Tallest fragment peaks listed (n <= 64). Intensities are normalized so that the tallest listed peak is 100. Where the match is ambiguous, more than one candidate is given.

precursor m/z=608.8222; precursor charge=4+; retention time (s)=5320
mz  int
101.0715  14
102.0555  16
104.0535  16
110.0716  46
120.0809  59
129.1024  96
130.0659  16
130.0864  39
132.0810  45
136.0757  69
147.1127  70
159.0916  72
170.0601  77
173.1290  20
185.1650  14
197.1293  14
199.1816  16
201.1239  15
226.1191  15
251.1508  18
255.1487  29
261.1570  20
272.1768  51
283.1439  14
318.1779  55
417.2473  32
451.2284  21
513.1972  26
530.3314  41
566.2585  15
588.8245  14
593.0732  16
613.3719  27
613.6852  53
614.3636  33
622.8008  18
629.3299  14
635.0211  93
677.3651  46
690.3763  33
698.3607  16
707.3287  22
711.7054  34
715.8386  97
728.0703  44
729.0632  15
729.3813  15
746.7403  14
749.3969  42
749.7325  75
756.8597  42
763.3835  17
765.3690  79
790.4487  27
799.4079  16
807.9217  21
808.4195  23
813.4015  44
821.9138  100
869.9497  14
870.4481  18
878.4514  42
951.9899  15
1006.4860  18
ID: WIDDVRTERGSDVIIM(ox)LVGNK - 99%
Modifications: oxidation on M16
Monoisotopic mass: 2431.2529 Da
Precursor error: +2.8 ppm
Share of listed intensity explained: 58%
Backbone bonds with an ion: 12 of 20
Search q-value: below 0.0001
Order not fixed by the main ion series: V5-D12
Interpreted peaks:
m/z 821.9138: b14 2+
m/z 715.8386: b12 2+
m/z 129.1024: y1-H2O
m/z 635.0211: y17 3+
m/z 765.3690: b13 2+
m/z 749.7325: y20 3+ isotope
m/z 159.0916: immonium W
m/z 147.1127: y1
m/z 318.1779: y3
m/z 272.1768: a2
m/z 677.3651: y6
m/z 813.4015: b14-NH3 2+
m/z 878.4514: b15 2+
m/z 749.3969: y20 3+
m/z 756.8597: b13-NH3 2+
m/z 530.3314: y5
m/z 130.0864: y1-NH3
m/z 711.7054: y19 3+
m/z 417.2473: y4
m/z 790.4487: y7
m/z 613.3719: y6-CH4SO
m/z 707.3287: b12-NH3 2+
m/z 261.1570: y2
m/z 870.4481: b15-NH3 2+ isotope
m/z 104.0535: immonium M
m/z 102.0555: immonium E
m/z 869.9497: b15-NH3 2+

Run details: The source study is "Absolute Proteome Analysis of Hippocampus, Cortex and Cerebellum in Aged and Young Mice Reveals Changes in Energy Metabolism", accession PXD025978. Biological source: Mus musculus. Experimental condition: strain: C57BL/10J; extract: SDS lysate, MED FASP LysC and trypsin digest. The proteins underwent trypsin digestion. How were the spectra acquired? On Q Exactive HF, using HCD.